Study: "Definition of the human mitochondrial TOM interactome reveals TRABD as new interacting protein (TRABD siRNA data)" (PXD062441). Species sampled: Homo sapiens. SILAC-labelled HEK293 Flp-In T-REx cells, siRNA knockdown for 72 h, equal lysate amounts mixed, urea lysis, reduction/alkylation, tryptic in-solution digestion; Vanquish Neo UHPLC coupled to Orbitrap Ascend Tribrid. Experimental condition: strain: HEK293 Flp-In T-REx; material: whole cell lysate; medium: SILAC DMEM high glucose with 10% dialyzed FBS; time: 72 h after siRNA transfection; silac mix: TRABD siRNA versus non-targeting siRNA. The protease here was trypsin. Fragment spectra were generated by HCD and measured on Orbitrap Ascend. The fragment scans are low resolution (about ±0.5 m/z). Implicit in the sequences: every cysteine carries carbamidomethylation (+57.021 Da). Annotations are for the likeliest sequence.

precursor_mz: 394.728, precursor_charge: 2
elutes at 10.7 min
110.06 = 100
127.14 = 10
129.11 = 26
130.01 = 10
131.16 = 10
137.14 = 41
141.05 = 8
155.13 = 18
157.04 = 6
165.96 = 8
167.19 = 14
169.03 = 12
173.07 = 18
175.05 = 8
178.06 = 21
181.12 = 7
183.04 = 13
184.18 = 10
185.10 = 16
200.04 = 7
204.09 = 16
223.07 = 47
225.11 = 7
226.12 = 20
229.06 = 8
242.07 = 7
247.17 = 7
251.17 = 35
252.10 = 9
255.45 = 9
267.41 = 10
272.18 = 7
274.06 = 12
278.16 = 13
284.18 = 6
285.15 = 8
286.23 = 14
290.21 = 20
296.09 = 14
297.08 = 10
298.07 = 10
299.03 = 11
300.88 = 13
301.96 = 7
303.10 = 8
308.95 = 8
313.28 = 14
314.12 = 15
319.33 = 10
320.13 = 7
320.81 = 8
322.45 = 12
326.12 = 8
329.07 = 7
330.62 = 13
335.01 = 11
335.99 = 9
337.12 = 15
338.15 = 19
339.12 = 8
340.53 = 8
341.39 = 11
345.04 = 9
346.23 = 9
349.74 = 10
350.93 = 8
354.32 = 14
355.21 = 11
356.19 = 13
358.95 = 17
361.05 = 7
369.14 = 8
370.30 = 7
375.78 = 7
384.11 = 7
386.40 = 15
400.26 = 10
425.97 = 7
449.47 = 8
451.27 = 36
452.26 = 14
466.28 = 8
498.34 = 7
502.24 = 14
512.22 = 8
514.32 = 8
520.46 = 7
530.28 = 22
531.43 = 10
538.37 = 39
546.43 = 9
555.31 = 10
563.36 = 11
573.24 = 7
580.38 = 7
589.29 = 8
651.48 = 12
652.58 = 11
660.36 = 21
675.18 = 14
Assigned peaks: y1 +K[Label:13C(6)15N(2)] (155.13), y3 +QA (354.32), y4 +P (451.27), y5 +S (538.37), y6 +I (651.48), b2 +HI (251.17), b3 +S (338.15), b5 +PQ (563.36), y1-H2O (137.14), a2 (223.07), y2 or y4 2+ (226.12), y4 M+1 (452.26)
Proposed peptide: HISPQAK[Label:13C(6)15N(2)]
Conf.: 0.99
PTMs: a heavy SILAC label on K7
Elemental formula: C28[13C]6H57N9[15N]2O10
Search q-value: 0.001
Source protein: Alpha-galactosidase A (GLA, P06280)
Species: Homo sapiens
Residues whose order the peaks leave open: none